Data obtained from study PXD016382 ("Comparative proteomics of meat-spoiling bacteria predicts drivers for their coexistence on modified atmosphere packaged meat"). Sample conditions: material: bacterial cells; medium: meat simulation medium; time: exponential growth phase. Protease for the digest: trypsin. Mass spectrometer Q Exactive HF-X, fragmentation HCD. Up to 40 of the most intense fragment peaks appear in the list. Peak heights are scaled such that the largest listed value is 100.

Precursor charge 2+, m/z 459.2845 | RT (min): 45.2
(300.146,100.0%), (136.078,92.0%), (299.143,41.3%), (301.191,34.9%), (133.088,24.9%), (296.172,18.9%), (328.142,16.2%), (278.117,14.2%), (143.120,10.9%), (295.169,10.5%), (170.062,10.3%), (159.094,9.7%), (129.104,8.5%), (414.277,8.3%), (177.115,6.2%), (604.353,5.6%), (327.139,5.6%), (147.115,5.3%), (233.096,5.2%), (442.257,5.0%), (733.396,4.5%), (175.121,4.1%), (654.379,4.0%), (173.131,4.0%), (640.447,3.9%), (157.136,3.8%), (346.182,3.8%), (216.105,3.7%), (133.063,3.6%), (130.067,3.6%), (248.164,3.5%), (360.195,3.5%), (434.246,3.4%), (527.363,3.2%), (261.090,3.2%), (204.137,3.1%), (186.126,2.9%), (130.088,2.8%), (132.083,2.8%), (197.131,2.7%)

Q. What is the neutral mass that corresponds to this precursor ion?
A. M = (m/z − 1.00728) × 2 = 916.554 Da.

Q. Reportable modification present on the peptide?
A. No, none to report.

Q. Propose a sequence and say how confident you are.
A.
  YNIIIPGK (firm, 99%)

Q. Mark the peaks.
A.
y1-H2O: 129.104
y1-NH3: 130.088
immonium Y: 136.078
y1: 147.115
y2-H2O: 186.126
y2: 204.137
b2-NH3: 261.090
b2: 278.117
y3: 301.191
y4: 414.277
y5: 527.363
y6: 640.447

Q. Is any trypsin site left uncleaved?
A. None were missed.

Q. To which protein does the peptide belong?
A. Beta sliding clamp (dnaN, A0AAW8RG30, Carnobacterium divergens), residues 201 to 208 (not unique: other genes encoding it, 1).

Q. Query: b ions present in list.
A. b2.

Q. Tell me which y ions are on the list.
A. y1, y2, y3, y4, y5 and y6.